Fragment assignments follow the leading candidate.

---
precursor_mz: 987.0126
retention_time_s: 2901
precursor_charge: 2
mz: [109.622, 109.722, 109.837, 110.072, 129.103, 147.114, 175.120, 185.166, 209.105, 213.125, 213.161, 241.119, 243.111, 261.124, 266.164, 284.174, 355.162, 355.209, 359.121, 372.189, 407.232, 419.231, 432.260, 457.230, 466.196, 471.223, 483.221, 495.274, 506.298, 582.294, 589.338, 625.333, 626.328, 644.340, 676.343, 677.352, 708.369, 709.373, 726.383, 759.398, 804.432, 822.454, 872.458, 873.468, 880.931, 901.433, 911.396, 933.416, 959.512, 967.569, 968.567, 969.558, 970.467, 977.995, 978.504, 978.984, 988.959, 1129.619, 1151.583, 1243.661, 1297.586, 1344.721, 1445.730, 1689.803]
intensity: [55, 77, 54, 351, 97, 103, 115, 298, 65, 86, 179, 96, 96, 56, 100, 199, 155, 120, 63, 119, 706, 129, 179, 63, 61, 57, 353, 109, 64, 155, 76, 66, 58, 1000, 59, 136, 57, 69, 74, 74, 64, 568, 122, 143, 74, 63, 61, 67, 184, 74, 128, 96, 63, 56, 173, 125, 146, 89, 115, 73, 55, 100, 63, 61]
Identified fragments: y7 at 822.454; H immonium at 110.072; a2 at 185.166; y2 at 284.174; y8 at 959.512; b2 at 213.161; parent-NH3^2+ at 978.504; int. PQE at 355.162; y3 at 355.209; b11 at 1151.583; y1 at 147.114; y2-H2O at 266.164; y12 at 1344.721; y1-H2O at 129.103; y10 at 1129.619; y16^2+ at 880.931; y11 at 1243.661; y7-H2O at 804.432; b4 at 457.230; b9 at 901.433; int. PQEIAH at 676.343; y6-NH3 at 708.369
Proposed peptide: IVEDATTNGLHPQEIAHK [99%]
Mods: none; Theoretical neutral mass: 1972.0014 Da; Matched intensity: 37%; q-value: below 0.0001; Protein match: Mitochondrial 37S ribosomal protein MRPS35 (CAALFM_C205300CA, A0A1D8PHE0); Location: 122-139; Protein's organism: Candida albicans

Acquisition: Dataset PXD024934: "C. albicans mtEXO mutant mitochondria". Derived from Candida albicans. The sample: material: isolated mitochondria; extract: FASP trypsin digest. Proteins were proteolysed with trypsin. Fragment spectra were generated by HCD and measured on LTQ Orbitrap Elite.